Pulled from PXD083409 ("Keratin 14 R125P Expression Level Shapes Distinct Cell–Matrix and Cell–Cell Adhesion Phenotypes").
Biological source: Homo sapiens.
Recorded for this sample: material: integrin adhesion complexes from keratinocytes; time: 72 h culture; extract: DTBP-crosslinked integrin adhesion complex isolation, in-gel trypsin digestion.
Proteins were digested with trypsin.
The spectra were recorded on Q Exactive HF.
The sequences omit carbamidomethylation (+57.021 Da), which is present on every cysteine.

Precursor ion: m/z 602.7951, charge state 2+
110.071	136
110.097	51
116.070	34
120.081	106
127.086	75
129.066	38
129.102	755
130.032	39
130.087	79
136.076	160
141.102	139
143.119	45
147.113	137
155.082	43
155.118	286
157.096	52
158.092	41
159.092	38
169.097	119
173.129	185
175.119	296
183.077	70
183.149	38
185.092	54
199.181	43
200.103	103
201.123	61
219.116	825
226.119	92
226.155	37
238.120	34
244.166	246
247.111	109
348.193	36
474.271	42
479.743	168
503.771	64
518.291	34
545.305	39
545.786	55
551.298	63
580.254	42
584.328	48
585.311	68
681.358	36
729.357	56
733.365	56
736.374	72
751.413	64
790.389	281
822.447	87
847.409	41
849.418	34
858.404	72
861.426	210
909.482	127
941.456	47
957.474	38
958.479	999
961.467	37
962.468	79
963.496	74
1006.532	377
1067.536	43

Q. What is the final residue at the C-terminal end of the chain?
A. R, that is, arginine.

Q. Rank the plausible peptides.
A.
* M(ox)VPAGMGAGLER, high

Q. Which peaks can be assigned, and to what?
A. 158.092 is y1-NH3, 175.119 is y1, 219.116 is a2, 226.119 is internal-PAG, 247.111 is b2, 474.271 is y4, 479.743 is y10^2, 545.305 is y5, 733.365 is y7, 790.389 is y8, 861.426 is y9, 941.456 is y10-NH3, 958.479 is y10